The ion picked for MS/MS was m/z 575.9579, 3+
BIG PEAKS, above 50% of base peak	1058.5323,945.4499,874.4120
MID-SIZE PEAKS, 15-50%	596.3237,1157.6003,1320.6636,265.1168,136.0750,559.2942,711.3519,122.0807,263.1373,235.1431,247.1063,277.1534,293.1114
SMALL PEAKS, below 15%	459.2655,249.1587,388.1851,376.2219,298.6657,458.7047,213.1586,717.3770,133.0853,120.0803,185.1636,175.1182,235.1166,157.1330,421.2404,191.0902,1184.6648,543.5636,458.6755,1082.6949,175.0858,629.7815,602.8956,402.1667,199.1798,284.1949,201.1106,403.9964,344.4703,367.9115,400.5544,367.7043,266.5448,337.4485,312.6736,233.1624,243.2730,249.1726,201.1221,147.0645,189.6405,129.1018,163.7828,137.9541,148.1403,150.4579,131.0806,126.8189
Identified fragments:
ion	m/z
Y immonium	136.0750
y1	175.1182
int. VL-CO	185.1636
int. VL	213.1586
int. YV-CO	235.1431
int. YI-CO	249.1587
int. YV	263.1373
a2	265.1168
int. YI	277.1534
int. VLA	284.1949
b2	293.1114
y5 2+	298.6657
int. IYV	376.2219
b3-H2O	388.1851
y4	459.2655
y5	596.3237
y6	711.3519
y12 2+	717.3770
y7	874.4120
y8	945.4499
y9	1058.5323
y10	1157.6003
y11	1320.6636
Ranked matches:
1) EYIYVLAYDHGLNR (confident, 99%)
Modified residues: none | Chemical formula: C80H116N20O23 | Calculated mass: 1724.8522 Da | Explained intensity: 80% | Measured neutral mass: 1724.852 Da

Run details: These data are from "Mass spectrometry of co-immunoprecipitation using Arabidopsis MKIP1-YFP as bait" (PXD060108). Sample organism: Arabidopsis thaliana. Experimental condition: strain: Col-0; extract: anti-YFP co-immunoprecipitate. Proteolysis: trypsin. Note that the instrument was Q Exactive. The software merged each recognised isotope cluster into one peak at charge 1.